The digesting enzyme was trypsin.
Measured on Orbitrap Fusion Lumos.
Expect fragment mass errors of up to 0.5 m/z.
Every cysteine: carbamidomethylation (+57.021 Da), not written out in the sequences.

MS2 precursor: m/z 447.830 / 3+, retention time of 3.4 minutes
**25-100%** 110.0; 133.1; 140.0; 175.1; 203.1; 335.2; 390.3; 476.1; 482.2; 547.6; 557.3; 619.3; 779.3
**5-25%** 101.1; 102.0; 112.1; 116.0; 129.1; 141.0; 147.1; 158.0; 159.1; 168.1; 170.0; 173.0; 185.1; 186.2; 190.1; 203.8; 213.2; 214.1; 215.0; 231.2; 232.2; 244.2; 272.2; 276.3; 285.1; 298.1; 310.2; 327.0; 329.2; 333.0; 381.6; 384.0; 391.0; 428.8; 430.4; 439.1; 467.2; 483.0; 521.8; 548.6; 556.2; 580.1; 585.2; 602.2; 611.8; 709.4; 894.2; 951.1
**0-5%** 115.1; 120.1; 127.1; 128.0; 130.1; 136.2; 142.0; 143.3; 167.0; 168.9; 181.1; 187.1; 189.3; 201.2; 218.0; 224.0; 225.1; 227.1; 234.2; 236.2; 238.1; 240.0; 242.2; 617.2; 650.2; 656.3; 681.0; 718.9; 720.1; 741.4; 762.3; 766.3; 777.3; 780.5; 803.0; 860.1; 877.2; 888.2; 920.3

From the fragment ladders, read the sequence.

The precursor at m/z 447.830, charge 3+, has a neutral mass of 1340.468 Da.

The y-ion series, read from the C-terminus, with a start of 19.018 (water plus a proton):
y1 175.1: +156.1 = R
y2 335.2: +160.1 = C(+57.02)
y3 482.2: +147.0 = F
y4 619.3: +137.1 = H
y5 779.3: +160.0 = C(+57.02)
y6 894.2: +114.9 = D
Whole peptide (MH+) minus the last y ion: 447.3 = an unresolved gap

From a start of one proton (1.007), the b ions read from the N-terminal end:
b2 231.2: +230.2 = a gap that could be D + D, or E + T, or M + V
b3 391.0: +159.8 = C(+57.02)

Given the precursor mass, the b ion at 391.0 and the y ion at 894.2 break bonds that are 57.3 apart: G

Partial sequence: <230.2>CGDCHFCR.

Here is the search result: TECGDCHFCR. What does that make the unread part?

230.2 Da is TE, whose residues add up to 230.090.
The peptide's calculated mass is 1340.470 Da.

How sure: near certain, 99%
What each peak is:
110.0: imm. H
120.1: imm. F
158.0: y1-NH3
168.1: y2++
175.1: y1
203.1: a2
231.2: b2
310.2: y4++
335.2: y2
390.3: y5++
391.0: b3
476.1: y7++
482.2: y3
483.0: y3 isotope
556.2: y8++
602.2: y4-NH3
619.3: y4
779.3: y5
780.5: y5 isotope
894.2: y6